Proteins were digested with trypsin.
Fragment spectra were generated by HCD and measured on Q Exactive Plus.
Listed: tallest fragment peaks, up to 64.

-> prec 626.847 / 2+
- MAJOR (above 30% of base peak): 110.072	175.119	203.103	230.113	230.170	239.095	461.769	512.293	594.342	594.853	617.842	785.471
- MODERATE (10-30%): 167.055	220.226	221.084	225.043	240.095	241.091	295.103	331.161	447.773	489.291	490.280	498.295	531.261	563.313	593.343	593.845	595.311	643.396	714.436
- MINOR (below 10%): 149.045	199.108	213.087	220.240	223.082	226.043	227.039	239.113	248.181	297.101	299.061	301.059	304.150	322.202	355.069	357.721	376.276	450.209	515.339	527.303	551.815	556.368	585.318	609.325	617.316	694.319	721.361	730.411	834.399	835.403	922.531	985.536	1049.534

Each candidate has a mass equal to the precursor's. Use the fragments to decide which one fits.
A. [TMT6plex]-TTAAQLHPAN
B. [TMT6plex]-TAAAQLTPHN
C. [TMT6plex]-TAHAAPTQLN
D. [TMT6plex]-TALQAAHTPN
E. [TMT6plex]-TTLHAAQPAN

(D)
Matches (b and y ions) = 0 for A, 1 for B, 0 for C, 9 for D and 0 for E.

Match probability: 99%
Peak annotations:
mz,ion
110.07,immonium H
213.09,y2-NH3+
230.11,y2+
230.17,tag ion
331.16,y3+
450.21,y4-H2O+
461.77,b7++
512.29,b8++
515.34,b3+
551.82,b9-H2O++
617.84,p-H2O++
643.40,b4+
714.44,b5+
785.47,b6+
922.53,b7+